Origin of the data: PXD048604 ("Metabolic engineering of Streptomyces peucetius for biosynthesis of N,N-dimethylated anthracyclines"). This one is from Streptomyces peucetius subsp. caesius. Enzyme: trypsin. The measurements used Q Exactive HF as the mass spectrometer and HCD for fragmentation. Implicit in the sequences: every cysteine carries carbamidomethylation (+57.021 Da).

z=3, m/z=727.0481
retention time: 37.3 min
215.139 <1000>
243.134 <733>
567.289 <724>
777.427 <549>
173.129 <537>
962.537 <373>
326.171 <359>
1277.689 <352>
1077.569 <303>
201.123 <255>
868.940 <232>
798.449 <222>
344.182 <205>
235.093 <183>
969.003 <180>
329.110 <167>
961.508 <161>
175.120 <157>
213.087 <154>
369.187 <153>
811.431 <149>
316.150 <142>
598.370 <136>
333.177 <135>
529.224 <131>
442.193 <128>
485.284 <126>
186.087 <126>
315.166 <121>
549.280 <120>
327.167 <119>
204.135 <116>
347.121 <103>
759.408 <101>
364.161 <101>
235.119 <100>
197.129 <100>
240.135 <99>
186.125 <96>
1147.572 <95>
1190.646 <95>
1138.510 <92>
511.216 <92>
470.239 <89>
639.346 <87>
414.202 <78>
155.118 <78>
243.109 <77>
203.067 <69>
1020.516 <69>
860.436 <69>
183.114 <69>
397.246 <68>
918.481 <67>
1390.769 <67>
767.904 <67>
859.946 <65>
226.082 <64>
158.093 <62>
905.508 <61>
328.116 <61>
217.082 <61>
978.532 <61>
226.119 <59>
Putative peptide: LETVDSGSISIDGKPLPHEGK, 99%
Error: +2.6 ppm; Explained intensity: 70%; Bonds covered: 14 of 20; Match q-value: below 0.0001; Observed mass: 2178.122 Da
Ions assigned: 204.135 [y2] | 333.177 [y3] | 470.239 [y4] | 567.289 [y5] | 777.427 [y7] | 962.537 [y9] | 1077.569 [y10] | 1190.646 [y11] | 1277.689 [y12] | 639.346 [y12^2] | 1390.769 [y13] | 811.431 [y16^2] | 868.940 [y17^2] | 918.481 [y18^2] | 969.003 [y19^2] | 243.134 [b2] | 344.182 [b3] | 186.125 [y2-H2O] | 315.166 [y3-H2O] | 316.150 [y3-NH3] | 549.280 [y5-H2O] | 759.408 [y7-H2O] | 859.946 [y17-H2O^2] | 860.436 [y17-NH3^2] | 326.171 [b3-H2O] | 215.139 [a2] | 173.129 [internal TV-CO] | 183.114 [internal TV-H2O] | 201.123 [internal TV] | 203.067 [internal DS] | 235.119 [internal PH] | 347.121 [internal DSGS] | 364.161 [internal PHE]